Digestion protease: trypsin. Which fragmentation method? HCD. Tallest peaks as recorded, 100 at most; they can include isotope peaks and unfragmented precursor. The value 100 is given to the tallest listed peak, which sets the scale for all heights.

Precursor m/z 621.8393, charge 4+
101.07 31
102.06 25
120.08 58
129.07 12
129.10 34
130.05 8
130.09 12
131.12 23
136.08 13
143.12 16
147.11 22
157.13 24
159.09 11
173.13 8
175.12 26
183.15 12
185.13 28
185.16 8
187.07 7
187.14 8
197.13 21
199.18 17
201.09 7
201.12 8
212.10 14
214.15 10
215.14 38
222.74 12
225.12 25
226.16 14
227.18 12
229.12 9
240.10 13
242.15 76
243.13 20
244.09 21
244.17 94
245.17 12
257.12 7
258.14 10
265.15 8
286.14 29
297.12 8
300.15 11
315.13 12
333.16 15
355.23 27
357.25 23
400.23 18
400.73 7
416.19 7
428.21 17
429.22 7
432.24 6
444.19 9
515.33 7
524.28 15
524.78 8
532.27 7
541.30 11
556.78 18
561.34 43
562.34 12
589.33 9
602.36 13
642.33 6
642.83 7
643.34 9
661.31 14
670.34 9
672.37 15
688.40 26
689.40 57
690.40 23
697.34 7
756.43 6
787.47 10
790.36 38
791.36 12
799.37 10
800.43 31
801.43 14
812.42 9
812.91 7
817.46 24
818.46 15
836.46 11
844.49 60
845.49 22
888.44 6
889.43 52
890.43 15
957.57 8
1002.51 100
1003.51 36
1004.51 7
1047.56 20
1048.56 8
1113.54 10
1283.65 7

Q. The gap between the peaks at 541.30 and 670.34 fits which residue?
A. A difference of 129.04 is observed; it matches glutamate (E), residue mass 129.04.

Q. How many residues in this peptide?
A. It has 22 residues.

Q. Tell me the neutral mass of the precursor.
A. With 1.00728 as the proton mass, (m/z − 1.00728) × 4 = 2483.328 Da.

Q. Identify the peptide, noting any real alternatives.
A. IADQLEELNKELTGIQQGFLPK
Estimated probability: 99%

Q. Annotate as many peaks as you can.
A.
m/z 101.07: immonium Q
m/z 102.06: immonium E
m/z 120.08: immonium F
m/z 129.10: y1-H2O
m/z 130.09: y1-NH3
m/z 147.11: y1
m/z 157.13: a2
m/z 185.13: b2
m/z 226.16: y2-H2O
m/z 244.17: y2
m/z 245.17: y2 13C
m/z 300.15: b3
m/z 315.13: internal-ADQ
m/z 333.16: internal-QGF
m/z 357.25: y3
m/z 428.21: b4
m/z 429.22: b4 13C
m/z 541.30: b5
m/z 561.34: y5
m/z 562.34: y5 13C
m/z 642.33: b11(2+)
m/z 642.83: b11(2+) 13C
m/z 670.34: b6
m/z 672.37: y6-NH3
m/z 689.40: y6
m/z 690.40: y6 13C
m/z 800.43: y7-NH3
m/z 801.43: y7-NH3 13C
m/z 817.46: y7
m/z 818.46: y7 13C
m/z 1283.65: b11

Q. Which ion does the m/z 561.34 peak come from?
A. It is y5 at m/z 561.34: the last 5 residues (GFLPK), charge 1+.

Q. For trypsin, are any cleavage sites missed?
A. The sequence shows 1: after K10.

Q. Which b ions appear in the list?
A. b2, b3, b4, b5, b6 and b11.